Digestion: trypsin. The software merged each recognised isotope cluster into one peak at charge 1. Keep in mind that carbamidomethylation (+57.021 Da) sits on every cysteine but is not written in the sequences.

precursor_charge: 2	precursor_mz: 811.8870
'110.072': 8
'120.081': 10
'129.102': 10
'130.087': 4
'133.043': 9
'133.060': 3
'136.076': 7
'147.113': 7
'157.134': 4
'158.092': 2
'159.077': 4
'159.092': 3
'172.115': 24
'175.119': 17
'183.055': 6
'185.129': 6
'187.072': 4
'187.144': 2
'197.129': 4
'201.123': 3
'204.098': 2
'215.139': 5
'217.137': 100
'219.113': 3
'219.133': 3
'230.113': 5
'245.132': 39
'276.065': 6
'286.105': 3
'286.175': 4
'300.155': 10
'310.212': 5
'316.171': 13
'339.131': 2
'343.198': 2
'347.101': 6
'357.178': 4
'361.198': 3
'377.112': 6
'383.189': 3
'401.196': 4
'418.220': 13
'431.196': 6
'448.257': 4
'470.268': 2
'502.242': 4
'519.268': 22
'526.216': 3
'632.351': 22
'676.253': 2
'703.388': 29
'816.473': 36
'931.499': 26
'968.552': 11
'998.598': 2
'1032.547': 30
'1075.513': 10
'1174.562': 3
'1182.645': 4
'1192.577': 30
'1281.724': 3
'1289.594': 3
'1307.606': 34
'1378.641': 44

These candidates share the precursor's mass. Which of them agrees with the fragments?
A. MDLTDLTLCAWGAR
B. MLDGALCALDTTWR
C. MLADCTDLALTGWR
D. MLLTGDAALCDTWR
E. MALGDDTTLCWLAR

Answer C: MLADCTDLALTGWR. Matched b and y ions: 1 for A, 4 for B, 15 for C, 4 for D and 3 for E.

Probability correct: 99%
Explained peaks: 175.119 is y(1); 361.198 is y(2); 418.220 is y(3); 519.268 is y(4); 632.351 is y(5); 703.388 is y(6); 816.473 is y(7); 931.499 is y(8); 1032.547 is y(9); 1192.577 is y(10); 1307.606 is y(11); 1378.641 is y(12); 245.132 is b(2); 316.171 is b(3); 431.196 is b(4); 158.092 is y(1)-NH3; 401.196 is y(3)-NH3; 502.242 is y(4)-NH3; 1174.562 is y(10)-H2O; 1289.594 is y(11)-H2O; 217.137 is a(2); 157.134 is int(LA-CO); 159.077 is int(TG); 185.129 is int(LA); 187.072 is int(AD); 187.144 is int(LT-CO); 197.129 is int(LT-H2O); 215.139 is int(LT); 276.065 is int(DC); 286.175 is int(ALT); 300.155 is int(LAD); 343.198 is int(ALTG); 347.101 is int(ADC); 377.112 is int(DCT); 133.043 is immonium C(cam); 159.092 is immonium W